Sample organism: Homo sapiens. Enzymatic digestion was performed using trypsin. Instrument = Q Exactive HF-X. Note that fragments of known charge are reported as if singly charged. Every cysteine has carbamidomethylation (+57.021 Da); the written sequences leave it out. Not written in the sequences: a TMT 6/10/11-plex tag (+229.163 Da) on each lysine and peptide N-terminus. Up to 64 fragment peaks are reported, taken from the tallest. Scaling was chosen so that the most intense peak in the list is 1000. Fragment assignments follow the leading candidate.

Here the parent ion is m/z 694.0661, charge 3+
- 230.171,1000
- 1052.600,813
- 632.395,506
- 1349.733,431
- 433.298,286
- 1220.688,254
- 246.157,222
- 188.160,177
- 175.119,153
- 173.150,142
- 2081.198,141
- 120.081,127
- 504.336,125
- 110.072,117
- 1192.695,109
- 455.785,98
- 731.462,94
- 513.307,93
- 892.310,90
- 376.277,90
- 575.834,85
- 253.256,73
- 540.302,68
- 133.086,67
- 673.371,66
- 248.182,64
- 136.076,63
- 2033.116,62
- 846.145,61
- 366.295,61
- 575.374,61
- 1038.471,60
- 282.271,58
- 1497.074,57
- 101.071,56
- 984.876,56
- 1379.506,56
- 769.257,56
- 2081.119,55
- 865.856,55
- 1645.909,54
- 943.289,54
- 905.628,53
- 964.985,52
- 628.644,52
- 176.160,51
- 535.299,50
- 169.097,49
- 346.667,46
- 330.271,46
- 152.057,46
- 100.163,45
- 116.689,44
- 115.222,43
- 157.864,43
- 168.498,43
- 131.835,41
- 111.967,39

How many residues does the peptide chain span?
14 residues long.

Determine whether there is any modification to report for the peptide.
No, nothing to report.

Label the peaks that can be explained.
- 376.277: y1
- 433.298: y2
- 504.336: y3
- 575.374: y4
- 632.395: y5
- 731.462: y6
- 1052.600: b5
- 1220.688: b7
- 1349.733: b8
- 1192.695: a7
- 136.076: imm. Y
- 230.171: intact tag

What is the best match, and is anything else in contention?
* MKGYNPAEVGAAGK - 99%

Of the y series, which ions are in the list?
y1, y2, y3, y4, y5 and y6.